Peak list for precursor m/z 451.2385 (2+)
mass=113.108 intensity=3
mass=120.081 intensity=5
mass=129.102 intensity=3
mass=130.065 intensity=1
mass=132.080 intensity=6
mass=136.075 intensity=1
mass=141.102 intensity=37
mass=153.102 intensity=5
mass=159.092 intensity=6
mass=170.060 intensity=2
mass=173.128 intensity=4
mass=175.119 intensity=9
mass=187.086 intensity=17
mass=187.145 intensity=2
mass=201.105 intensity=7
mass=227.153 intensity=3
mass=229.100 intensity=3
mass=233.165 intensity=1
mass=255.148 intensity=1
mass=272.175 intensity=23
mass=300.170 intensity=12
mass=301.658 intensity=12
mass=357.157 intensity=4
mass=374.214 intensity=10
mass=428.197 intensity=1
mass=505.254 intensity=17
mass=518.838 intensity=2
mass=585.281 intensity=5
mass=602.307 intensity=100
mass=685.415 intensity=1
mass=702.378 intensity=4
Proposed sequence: LWPMQAR
Match probability: 95%
Intensity explained: 68% | Precursor neutral mass: 900.462 Da | Stretches of unproven order: L1-W2, Q5-A6
Matched peaks: 159.092 immonium W, 175.119 y1, 201.105 internal-PM-28, 229.100 internal-PM, 272.175 a2, 300.170 b2, 301.658 y5(2+), 357.157 internal-PMQ, 374.214 y3, 428.197 internal-PMQA, 505.254 y4, 585.281 y5-17, 602.307 y5

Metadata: Species of origin: Homo sapiens. The enzyme used for digestion was trypsin. Ions fragmented via HCD.